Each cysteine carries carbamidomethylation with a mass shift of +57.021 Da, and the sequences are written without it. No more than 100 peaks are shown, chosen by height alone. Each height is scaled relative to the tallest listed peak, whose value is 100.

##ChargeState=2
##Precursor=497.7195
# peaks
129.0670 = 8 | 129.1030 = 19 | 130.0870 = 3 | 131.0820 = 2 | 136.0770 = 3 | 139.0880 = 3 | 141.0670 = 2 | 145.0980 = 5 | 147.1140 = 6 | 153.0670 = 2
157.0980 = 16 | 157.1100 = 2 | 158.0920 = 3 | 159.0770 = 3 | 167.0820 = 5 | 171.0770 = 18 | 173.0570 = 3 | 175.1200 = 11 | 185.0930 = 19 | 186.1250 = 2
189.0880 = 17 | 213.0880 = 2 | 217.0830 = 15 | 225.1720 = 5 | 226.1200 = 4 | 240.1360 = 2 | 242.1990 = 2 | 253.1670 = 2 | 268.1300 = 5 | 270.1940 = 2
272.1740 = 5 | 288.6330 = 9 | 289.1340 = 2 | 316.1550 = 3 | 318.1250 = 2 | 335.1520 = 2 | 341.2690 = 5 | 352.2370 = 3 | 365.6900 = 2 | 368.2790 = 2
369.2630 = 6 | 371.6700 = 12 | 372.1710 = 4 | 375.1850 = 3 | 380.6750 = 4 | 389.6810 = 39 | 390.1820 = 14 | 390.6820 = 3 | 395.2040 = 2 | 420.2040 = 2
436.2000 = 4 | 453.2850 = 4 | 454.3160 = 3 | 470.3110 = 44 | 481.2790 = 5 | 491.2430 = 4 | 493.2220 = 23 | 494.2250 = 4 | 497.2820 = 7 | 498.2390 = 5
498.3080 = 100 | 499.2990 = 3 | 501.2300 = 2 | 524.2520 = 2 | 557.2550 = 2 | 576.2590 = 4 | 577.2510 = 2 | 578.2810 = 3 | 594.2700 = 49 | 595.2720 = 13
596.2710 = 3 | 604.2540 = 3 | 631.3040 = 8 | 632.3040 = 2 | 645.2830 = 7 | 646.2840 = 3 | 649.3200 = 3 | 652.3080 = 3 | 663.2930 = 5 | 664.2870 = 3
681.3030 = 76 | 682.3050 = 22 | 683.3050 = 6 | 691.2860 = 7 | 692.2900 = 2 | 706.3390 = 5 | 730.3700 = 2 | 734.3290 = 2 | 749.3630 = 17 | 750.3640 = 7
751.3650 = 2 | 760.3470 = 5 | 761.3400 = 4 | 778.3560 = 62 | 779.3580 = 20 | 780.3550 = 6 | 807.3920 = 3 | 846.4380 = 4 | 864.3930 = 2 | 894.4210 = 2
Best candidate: TDPSTGTCR
Match probability: 99%
Other candidates: none close
Modified residues: only the fixed ones
Molecular formula: C37H63N13O17S
Theoretical neutral mass: 993.4186 Da
Precursor error: +5.9 ppm
Cleavages seen: 7 of 8
Source protein: Glucan endo-1,3-beta-glucosidase 6 (At5g58090, Q93Z08)
Neutral mass: 993.424 Da
Order taken from the database: T1-D2
Ions assigned: 131.0820 is internal-TG-CO | 141.0670 is internal-TG-H2O | 157.0980 is internal-PS-CO | 157.1100 is y1-H2O+ | 158.0920 is y1-NH3+ | 159.0770 is internal-TG | 167.0820 is internal-PS-H2O | 175.1200 is y1+ | 185.0930 is internal-PS | 189.0880 is a2+ | 213.0880 is internal-DP | 217.0830 is b2+ | 288.6330 is y5-H2O++ | 289.1340 is y5-H2O++ 13C | 318.1250 is y2-NH3+ | 335.1520 is y2+ | 380.6750 is y7-H2O++ | 389.6810 is y7++ | 390.1820 is y7++ 13C | 390.6820 is y7++ 13C2 | 436.2000 is y3+ | 493.2220 is y4+ | 494.2250 is y4+ 13C | 576.2590 is y5-H2O+ | 594.2700 is y5+ | 595.2720 is y5+ 13C | 596.2710 is y5+ 13C2 | 663.2930 is y6-H2O+ | 681.3030 is y6+ | 682.3050 is y6+ 13C | 683.3050 is y6+ 13C2 | 760.3470 is y7-H2O+ | 778.3560 is y7+ | 779.3580 is y7+ 13C | 780.3550 is y7+ 13C2

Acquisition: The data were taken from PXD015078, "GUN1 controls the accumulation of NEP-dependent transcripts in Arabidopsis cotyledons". Sample species: Arabidopsis thaliana. Sample details: strain: Col-0; genotype: wild type; material: seedlings (cotyledons); treatment: lincomycin; time: 6 days after sowing; extract: soluble protein fraction. Proteins were proteolysed with trypsin. Acquisition was done on Q Exactive.